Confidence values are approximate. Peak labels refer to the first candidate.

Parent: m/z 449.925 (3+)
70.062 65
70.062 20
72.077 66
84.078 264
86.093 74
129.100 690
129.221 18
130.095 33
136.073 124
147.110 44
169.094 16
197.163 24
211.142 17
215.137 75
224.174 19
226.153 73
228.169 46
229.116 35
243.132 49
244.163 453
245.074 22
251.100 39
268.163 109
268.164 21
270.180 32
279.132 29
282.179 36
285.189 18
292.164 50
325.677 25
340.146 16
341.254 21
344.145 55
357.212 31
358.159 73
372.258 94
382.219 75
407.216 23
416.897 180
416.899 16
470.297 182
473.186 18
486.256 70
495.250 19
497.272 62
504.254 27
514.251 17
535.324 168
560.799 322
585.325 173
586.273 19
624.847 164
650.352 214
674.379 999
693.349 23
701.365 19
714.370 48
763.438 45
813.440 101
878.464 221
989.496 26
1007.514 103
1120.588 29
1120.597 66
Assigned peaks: 147.11 y1 +K, 244.16 y2 +P, 372.26 y3 +K, 535.32 y4 +Y, 268.16 y4(2+), 650.35 y5 +D, 325.68 y5(2+), 763.44 y6 +L, 382.22 y6(2+), 878.46 y7 +D, 1007.51 y8 +E, 504.25 y8(2+), 1120.59 y9 +L, 560.80 y9(2+), 624.85 y10(2+) +K, 416.90 y10(3+), 228.17 b2 +VK, 341.25 b3 +L, 470.30 b4 +E, 585.33 b5 +D, 813.44 b7 +LD, 407.22 b7(2+), 226.15 y2-H2O, 989.50 y8-H2O, 495.25 y8-H2O(2+), 211.14 b2-NH3, 674.38 precursor(2+), 215.14 internal LE-CO, 229.12 internal DL, 243.13 internal LE, 245.07 internal ED, 292.16 internal YK, 344.15 internal DLD, 358.16 internal LED, 473.19 internal EDLD, 486.26 internal KLED, 136.07 Imm-Y
Candidate: VKLEDLDYKPK, almost certain, 99%
Bonds covered: 10 of 10 | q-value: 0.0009 | Source protein: Zinc-containing ferredoxin (CPM_0273, A0A1N5SNY9) | Residues: 2-12 | Species: Cuniculiplasma divulgatum | Observed mass: 1346.753 Da | Order not shown by the fragments: none

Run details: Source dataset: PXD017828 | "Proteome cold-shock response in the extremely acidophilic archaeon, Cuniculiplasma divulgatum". Organism(s): Cuniculiplasma divulgatum. Experimental condition: strain: S5 (JCM 30642T); material: cells; medium: modified DSMZ medium 88. The protease used was trypsin.